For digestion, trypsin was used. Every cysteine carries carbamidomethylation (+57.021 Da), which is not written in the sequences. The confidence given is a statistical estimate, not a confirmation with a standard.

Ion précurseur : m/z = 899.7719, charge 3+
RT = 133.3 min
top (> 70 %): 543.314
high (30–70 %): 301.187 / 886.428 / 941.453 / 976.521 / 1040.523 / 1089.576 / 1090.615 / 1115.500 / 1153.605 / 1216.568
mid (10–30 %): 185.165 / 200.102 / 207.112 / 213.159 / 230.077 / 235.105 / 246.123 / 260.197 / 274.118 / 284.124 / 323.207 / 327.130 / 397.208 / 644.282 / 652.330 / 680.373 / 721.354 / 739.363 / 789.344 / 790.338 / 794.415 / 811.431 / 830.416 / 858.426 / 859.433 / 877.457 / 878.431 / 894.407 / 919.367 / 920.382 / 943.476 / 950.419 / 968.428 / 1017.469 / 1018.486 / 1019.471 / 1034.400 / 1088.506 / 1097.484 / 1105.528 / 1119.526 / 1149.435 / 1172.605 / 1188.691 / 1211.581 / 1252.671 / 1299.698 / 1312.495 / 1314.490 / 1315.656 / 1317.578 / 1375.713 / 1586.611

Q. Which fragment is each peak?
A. 230.08: b2, 260.20: y2, 284.12: internal PGE, 323.21: internal PPK, 327.13: b3, 397.21: internal PGEI, 543.31: y5, 652.33: internal PPKEAE, 680.37: y6, 794.42: y7, 877.46: y8-CH4SO, 941.45: y8, 950.42: b9-H2O, 968.43: b9, 976.52: y9-CH4SO, 1040.52: y9, 1097.48: b10-H2O, 1115.50: b10, 1153.61: y10, 1252.67: y11, 1317.58: b12

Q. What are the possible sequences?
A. NDPPKEAESFMAQVIVM[+15.9949]NHPGEIK, 99%